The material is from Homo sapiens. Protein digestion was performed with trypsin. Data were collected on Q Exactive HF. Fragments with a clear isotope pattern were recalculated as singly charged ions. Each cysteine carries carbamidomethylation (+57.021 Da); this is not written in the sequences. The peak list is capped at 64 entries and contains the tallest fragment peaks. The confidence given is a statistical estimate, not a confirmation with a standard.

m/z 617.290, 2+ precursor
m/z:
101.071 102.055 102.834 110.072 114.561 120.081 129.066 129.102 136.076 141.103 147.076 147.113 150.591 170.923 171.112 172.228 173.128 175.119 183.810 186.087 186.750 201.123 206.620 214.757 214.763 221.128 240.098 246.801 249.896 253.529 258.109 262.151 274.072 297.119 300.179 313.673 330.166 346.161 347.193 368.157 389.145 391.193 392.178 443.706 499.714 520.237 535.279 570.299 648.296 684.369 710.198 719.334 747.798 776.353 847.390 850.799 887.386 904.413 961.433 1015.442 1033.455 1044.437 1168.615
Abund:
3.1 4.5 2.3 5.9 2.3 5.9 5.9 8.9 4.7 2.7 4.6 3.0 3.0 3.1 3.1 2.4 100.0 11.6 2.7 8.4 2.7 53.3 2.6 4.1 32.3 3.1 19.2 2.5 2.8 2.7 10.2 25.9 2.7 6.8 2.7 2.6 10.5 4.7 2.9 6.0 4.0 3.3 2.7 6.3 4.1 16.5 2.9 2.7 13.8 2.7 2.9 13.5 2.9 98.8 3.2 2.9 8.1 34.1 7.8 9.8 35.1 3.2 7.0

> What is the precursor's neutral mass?
That works out to 1232.565 Da: (m/z − 1.00728) × 2.

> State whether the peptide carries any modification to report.
No reportable modification.

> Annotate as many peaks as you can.
175.119 is y1 | 262.151 is y2 | 391.193 is y3 | 520.237 is y4 | 648.296 is y5 | 719.334 is y6 | 776.353 is y7 | 904.413 is y8 | 1033.455 is y9 | 201.123 is b2 | 330.166 is b3 | 887.386 is y8-NH3 | 443.706 is y8-H2O^2 | 1015.442 is y9-H2O | 173.128 is a2 | 129.066 is internal GA | 186.087 is internal QG | 240.098 is internal EQ-H2O | 258.109 is internal EQ | 101.071 is immonium Q | 102.055 is immonium E

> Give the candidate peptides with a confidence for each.
SLEQGAQEESR (0.99)

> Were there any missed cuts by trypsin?
Zero missed sites.